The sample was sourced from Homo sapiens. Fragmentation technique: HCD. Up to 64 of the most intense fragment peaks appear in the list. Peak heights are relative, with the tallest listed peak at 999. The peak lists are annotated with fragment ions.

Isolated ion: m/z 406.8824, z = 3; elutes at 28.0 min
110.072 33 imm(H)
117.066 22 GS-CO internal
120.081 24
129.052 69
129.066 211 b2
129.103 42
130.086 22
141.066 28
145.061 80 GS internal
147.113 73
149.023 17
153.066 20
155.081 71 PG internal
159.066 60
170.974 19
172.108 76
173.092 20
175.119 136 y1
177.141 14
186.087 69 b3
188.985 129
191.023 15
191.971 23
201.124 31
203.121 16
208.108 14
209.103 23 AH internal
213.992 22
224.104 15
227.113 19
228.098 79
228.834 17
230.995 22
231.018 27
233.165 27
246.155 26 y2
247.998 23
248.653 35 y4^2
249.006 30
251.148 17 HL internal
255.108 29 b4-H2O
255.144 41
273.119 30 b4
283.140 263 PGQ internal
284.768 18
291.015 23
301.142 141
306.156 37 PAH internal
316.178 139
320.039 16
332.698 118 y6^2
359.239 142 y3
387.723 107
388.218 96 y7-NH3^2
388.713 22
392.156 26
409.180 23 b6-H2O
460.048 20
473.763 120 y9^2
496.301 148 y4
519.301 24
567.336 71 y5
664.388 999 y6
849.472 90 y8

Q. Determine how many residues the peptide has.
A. Length: 13 residues.

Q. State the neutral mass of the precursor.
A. 1217.625 Da, from (m/z − 1.00728) × 3.

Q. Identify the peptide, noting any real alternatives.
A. GAGSPGQPAHLAR - very strong, 99%

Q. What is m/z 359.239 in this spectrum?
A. Assignment for m/z 359.239: y3, i.e. the last 3 residues (LAR), charge 1+.

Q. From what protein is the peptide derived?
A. Pleckstrin homology domain-containing family F member 1 (PLEKHF1, Q96S99), residues 224 to 236.

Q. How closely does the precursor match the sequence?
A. A theoretical m/z of 406.8828 puts the error at -0.9 ppm.

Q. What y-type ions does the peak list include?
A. y1, y2, y3, y4, y5, y6, y8 and y9.